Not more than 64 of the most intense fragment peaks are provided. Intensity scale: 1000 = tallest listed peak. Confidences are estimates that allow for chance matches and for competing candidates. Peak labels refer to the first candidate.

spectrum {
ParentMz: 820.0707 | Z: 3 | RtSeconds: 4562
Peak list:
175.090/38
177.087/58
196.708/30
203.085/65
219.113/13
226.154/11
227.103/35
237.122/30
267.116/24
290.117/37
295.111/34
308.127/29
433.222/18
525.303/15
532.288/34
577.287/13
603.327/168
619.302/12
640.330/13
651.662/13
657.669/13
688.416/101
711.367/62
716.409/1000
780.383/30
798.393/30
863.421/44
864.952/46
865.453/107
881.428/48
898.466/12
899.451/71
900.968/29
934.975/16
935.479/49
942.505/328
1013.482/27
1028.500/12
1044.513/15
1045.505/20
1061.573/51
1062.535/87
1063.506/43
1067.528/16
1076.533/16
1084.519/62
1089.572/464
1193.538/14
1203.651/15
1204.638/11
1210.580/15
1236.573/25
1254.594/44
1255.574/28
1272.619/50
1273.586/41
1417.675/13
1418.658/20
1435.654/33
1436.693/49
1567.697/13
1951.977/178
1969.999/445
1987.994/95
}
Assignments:
| m/z | ion |
|---|---|
| 177.087 | y2 |
| 308.127 | y3 |
| 433.222 | b3 |
| 532.288 | b4 |
| 603.327 | b5 |
| 716.409 | b6 |
| 942.505 | b8 |
| 1089.572 | b9 |
| 864.952 | b15 2+ |
| 290.117 | y3-H2O |
| 934.975 | b17-H2O 2+ |
| 935.479 | b17-NH3 2+ |
| 1969.999 | b18-H2O |
| 1067.528 | b19-NH3 2+ |
| 688.416 | a6 |
| 1061.573 | a9 |
| 175.090 | int. MA-CO |
| 203.085 | int. MA |
| 226.154 | int. PK |
| 227.103 | int. PE |
| 267.116 | int. YM-CO |
| 295.111 | int. YM |
| 525.303 | int. PKEGI |
| 640.330 | int. PKEGID |
Interpretation: RFEVALPEFPKEGIDASTYMAS
Posterior probability: 90%
Share of listed intensity explained: 68%
Source protein: ATP-dependent RNA helicase SUB2 (SMACR_05233, A0A8S8ZT97)
Neutral mass: 2457.190 Da
Residues whose order the peaks leave open: R1-E3, P7-E8, P10-D15, A16-Y19, A21-S22

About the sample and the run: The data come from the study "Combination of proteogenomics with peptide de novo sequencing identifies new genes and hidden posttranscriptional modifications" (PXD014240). The sample originates from Sordaria macrospora. The sample: strain: R19027 (wild type); genotype: wild type; genome: PRJNA391581; material: mycelium; time: 7 days; medium: BMM liquid medium; method: trypsin digestion, pH 8. Proteins were subjected to digestion with trypsin.